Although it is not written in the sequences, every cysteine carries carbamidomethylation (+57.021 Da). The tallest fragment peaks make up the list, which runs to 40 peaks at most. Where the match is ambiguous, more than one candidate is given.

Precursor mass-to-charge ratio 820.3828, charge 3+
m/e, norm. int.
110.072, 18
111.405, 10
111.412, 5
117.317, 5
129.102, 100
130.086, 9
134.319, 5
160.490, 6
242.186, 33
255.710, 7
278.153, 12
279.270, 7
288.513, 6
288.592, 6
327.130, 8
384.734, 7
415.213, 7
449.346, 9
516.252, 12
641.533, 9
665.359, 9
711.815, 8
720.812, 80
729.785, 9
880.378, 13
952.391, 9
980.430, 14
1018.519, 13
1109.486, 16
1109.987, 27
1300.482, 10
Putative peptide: LKEQSIFGDHRDEEEETHMK at M+1
How sure: 0.90
Other candidates: n/a
PTMs: none | Formula: C103H160N30O38S | Calculated mass: 2457.1231 Da | Bond coverage: 6 of 19 | From protein: Drebrin (DBN1, Q16643) | Protein's organism: Homo sapiens | Order not fixed by the main ion series: L1-K2, E3-Q4, S5-I6, F7-D9, H10-T17, M19-K20
Annotation:
immonium H	110.072
y1-H2O+	129.102
y1-NH3+	130.086
b2+	242.186
y2+	278.153
y3+	415.213
y11-H2O++	711.815
y11++	720.812
y14++	880.378
y16++	980.430
b9+	1018.519

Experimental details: The sample analysed here came from Homo sapiens. Proteolysis: trypsin. Spectra were acquired by HCD fragmentation.